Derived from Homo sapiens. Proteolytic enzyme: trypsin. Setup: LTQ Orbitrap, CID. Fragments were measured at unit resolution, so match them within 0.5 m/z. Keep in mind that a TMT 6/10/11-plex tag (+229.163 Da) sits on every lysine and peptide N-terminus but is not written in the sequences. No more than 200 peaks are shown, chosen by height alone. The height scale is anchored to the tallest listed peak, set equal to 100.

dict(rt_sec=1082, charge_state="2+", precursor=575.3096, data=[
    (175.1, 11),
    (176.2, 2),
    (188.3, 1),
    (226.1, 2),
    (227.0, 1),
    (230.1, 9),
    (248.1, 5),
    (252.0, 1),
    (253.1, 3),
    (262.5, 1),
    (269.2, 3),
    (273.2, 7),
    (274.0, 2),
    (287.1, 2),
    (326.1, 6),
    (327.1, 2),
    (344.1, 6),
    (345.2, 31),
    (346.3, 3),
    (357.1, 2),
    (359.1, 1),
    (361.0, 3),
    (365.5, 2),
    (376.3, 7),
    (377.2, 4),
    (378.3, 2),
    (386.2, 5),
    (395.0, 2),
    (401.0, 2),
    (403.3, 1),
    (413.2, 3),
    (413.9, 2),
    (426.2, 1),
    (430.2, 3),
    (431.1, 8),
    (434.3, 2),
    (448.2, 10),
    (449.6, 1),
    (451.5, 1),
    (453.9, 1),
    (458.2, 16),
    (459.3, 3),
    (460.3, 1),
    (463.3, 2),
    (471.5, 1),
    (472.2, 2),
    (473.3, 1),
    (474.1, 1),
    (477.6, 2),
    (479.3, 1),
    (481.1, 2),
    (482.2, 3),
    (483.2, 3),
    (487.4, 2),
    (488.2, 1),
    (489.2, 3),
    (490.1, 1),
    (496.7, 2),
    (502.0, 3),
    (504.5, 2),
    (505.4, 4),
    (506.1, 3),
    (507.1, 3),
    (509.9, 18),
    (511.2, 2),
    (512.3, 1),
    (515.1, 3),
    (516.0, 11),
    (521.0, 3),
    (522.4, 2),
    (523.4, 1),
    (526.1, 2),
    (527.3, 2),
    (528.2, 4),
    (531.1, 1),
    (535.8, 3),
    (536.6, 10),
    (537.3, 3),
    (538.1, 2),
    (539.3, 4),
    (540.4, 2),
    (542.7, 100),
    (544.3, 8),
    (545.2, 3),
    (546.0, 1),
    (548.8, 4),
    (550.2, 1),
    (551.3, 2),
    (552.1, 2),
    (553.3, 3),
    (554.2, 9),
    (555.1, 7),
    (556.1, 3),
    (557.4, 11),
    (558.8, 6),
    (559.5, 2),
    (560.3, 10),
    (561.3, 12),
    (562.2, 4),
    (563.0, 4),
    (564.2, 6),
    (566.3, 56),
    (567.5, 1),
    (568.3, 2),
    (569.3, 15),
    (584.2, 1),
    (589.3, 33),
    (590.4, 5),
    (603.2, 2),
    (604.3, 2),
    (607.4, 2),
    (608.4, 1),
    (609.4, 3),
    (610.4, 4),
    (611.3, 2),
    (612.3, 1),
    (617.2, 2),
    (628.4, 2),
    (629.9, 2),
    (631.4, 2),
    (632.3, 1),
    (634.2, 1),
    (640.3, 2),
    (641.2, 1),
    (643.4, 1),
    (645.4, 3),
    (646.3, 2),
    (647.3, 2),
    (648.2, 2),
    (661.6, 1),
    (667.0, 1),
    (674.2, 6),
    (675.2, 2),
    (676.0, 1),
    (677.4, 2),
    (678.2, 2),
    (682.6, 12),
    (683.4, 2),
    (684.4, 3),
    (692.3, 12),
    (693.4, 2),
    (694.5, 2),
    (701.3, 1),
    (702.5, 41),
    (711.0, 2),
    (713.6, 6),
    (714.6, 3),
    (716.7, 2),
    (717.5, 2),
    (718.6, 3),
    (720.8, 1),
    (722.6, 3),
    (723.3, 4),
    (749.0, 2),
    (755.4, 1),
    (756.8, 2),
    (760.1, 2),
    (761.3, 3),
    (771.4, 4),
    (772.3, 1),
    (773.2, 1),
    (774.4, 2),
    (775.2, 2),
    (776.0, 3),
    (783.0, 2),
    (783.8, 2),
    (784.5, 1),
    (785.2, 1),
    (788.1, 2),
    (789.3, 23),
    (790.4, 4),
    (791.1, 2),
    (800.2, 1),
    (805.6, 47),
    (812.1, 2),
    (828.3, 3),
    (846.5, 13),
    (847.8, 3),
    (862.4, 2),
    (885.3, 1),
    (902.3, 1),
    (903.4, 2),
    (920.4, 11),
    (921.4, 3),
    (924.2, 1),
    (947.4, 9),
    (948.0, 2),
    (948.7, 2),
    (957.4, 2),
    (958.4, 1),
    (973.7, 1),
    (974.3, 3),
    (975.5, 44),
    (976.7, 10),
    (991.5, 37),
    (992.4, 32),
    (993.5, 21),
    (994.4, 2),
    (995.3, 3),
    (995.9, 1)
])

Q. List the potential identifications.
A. DLMLSGER 99%

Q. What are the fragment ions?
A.
175.1 → y(1)
344.1 → y(3)-17
345.2 → b(1)
431.1 → y(4)-17
448.2 → y(4)
458.2 → b(2)
459.3 → b(2) isotope
561.3 → y(5) or a(3)
566.3 → p-18^2+
589.3 → b(3)
590.4 → b(3) isotope
674.2 → y(6)-18
675.2 → y(6)-18 isotope
684.4 → b(4)-18
692.3 → y(6)
693.4 → y(6) isotope
702.5 → b(4)
771.4 → b(5)-18
772.3 → b(5)-18 isotope
789.3 → b(5)
790.4 → b(5) isotope
805.6 → y(7)
846.5 → b(6)
975.5 → b(7)

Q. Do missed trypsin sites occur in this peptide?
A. Count: 0.